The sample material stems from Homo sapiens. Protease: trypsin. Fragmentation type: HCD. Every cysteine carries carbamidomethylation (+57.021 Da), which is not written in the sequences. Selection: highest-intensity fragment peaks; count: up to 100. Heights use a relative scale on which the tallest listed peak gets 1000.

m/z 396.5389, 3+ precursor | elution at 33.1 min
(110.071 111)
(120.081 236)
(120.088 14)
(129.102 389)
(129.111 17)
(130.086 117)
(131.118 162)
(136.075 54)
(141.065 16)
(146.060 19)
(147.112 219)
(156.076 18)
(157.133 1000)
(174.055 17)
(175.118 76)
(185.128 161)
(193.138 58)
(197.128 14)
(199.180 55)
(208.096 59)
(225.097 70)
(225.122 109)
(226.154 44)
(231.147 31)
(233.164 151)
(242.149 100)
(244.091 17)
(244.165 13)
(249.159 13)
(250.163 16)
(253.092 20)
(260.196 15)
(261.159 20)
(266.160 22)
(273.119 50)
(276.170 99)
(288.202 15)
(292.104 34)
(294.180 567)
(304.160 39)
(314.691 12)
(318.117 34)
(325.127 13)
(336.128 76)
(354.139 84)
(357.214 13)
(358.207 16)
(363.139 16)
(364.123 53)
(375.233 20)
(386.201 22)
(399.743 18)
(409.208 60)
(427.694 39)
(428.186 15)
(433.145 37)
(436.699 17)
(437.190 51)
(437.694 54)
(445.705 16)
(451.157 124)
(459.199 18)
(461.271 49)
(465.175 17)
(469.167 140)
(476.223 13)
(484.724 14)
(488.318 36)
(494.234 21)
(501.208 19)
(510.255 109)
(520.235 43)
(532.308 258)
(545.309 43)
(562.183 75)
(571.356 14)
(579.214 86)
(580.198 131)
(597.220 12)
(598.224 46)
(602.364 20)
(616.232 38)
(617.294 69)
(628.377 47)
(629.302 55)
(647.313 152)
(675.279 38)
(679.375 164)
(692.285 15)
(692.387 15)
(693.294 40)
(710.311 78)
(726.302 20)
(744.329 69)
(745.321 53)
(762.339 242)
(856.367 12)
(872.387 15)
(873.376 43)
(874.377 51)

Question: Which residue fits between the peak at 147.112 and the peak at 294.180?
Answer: The two peaks differ by 147.068; this matches phenylalanine (F), residue mass 147.068.

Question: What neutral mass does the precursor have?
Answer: 1186.595 Da [(m/z − 1.00728) × 3].

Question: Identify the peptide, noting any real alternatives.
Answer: AILQN[Deamidated]HTDFK
Confidence: near certain
Competing matches: none found

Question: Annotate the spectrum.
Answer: 110.071: immonium H, 120.081: immonium F, 129.102: y1-H2O, 130.086: y1-NH3, 147.112: y1, 157.133: a2, 185.128: b2, 225.097: int(N[Deamidated]H-CO), 242.149: int(LQ), 244.091: int(QN[Deamidated]), 253.092: int(N[Deamidated]H), 276.170: y2-H2O, 294.180: y2, 336.128: int(N[Deamidated]HT-H2O), 354.139: int(N[Deamidated]HT), 409.208: y3, 436.699: y7-H2O++, 437.190: y7-NH3++, 437.694: y7-NH3++ M+1, 445.705: y7++, 469.167: int(N[Deamidated]HTD), 494.234: int(LQN[Deamidated]H), 501.208: int(HTDF), 510.255: y4, 629.302: y5-H2O, 647.313: y5, 744.329: y6-H2O, 762.339: y6, 872.387: y7-H2O, 873.376: y7-NH3